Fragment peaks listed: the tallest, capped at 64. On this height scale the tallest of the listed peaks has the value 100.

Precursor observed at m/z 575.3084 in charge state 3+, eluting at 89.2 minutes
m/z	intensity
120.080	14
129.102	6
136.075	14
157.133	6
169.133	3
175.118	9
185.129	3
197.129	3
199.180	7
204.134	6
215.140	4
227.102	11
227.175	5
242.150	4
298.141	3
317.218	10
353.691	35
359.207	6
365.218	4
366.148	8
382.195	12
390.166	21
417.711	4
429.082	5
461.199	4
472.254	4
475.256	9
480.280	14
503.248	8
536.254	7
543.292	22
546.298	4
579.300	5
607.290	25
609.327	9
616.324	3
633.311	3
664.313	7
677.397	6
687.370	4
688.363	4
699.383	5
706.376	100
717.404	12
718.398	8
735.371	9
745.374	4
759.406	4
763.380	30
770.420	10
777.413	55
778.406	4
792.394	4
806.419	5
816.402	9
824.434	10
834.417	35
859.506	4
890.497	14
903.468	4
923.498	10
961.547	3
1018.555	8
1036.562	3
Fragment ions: 120.080: imm. F, 129.102: y1-H2O, 136.075: imm. Y, 157.133: int(AI-CO), 185.129: int(AI), 204.134: y2, 227.102: int(PE), 242.150: int(LGA), 298.141: int(APE), 317.218: y3, 353.691: y6 2+, 366.148: b3, 390.166: int(PEY), 472.254: b5-CH4SO, 480.280: y4, 503.248: int(PEYL), 536.254: b5, 543.292: b6-CH4SO, 579.300: a6, 607.290: b6, 609.327: y5, 688.363: y6-H2O, 699.383: b8-CH4SO, 706.376: y6, 745.374: b8-H2O, 759.406: y7-H2O, 763.380: b8, 770.420: b9-CH4SO, 777.413: y7, 806.419: a9, 816.402: b9-H2O, 834.417: b9, 890.497: y8
Best candidate: FAM[Oxidation]LGAVGAIAPEYLGK - confident
Mods: oxidation on M3
Molecular formula: C80H126N18O22S
Precursor mass error: +1.1 ppm
Order not fixed by the main ion series: F1-M3, L4-G5, V7-G8, G16-K17

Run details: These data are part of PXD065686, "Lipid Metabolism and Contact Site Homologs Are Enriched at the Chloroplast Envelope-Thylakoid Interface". The origin of the sample is Lathyrus oleraceus. enzyme=trypsin. Spectra were acquired on Orbitrap Eclipse.